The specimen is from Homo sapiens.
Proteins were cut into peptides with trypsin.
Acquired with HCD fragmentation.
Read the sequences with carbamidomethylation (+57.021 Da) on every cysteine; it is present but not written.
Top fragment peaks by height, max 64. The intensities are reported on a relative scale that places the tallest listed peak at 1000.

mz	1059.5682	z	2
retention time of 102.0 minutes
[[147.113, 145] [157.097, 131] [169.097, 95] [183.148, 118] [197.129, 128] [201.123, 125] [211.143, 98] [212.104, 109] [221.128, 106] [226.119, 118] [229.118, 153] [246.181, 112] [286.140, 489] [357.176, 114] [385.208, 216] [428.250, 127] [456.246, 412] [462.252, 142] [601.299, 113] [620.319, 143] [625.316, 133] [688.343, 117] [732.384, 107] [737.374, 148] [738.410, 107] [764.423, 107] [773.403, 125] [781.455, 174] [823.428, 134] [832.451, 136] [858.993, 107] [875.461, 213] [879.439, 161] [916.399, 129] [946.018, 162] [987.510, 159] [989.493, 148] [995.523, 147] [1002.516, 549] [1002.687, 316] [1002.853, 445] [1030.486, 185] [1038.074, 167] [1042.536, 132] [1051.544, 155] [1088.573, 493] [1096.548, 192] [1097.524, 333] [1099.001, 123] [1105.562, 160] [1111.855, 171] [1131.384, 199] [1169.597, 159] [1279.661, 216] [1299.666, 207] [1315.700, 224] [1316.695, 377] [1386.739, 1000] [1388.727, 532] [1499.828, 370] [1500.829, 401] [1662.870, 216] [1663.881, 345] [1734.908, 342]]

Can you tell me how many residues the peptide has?
It has 19 residues.

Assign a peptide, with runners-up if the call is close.
DLGVAYIAQVVNHLYSEVK
Certainty: firm

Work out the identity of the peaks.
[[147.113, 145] [y1] [157.097, 131] [n/a] [169.097, 95] [n/a] [183.148, 118] [n/a] [197.129, 128] [n/a] [201.123, 125] [a2] [211.143, 98] [n/a] [212.104, 109] [n/a] [221.128, 106] [n/a] [226.119, 118] [n/a] [229.118, 153] [b2] [246.181, 112] [y2] [286.140, 489] [b3] [357.176, 114] [n/a] [385.208, 216] [b4] [428.250, 127] [a5] [456.246, 412] [b5] [462.252, 142] [y4] [601.299, 113] [b6-H2O] [620.319, 143] [n/a] [625.316, 133] [y5] [688.343, 117] [n/a] [732.384, 107] [b7] [737.374, 148] [n/a] [738.410, 107] [y6] [764.423, 107] [n/a] [773.403, 125] [n/a] [781.455, 174] [n/a] [823.428, 134] [y14-NH3++] [832.451, 136] [n/a] [858.993, 107] [n/a] [875.461, 213] [y7] [879.439, 161] [n/a] [916.399, 129] [n/a] [946.018, 162] [n/a] [987.510, 159] [n/a] [989.493, 148] [y8] [995.523, 147] [n/a] [1002.516, 549] [n/a] [1002.687, 316] [n/a] [1002.853, 445] [n/a] [1030.486, 185] [n/a] [1038.074, 167] [n/a] [1042.536, 132] [n/a] [1051.544, 155] [n/a] [1088.573, 493] [y9] [1096.548, 192] [n/a] [1097.524, 333] [n/a] [1099.001, 123] [n/a] [1105.562, 160] [n/a] [1111.855, 171] [n/a] [1131.384, 199] [n/a] [1169.597, 159] [n/a] [1279.661, 216] [n/a] [1299.666, 207] [n/a] [1315.700, 224] [y11] [1316.695, 377] [n/a] [1386.739, 1000] [y12] [1388.727, 532] [n/a] [1499.828, 370] [y13] [1500.829, 401] [y13 13C] [1662.870, 216] [y14] [1663.881, 345] [y14 13C] [1734.908, 342] [n/a]]

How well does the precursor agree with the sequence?
Theory gives m/z 1059.5651; the error is then +2.9 ppm.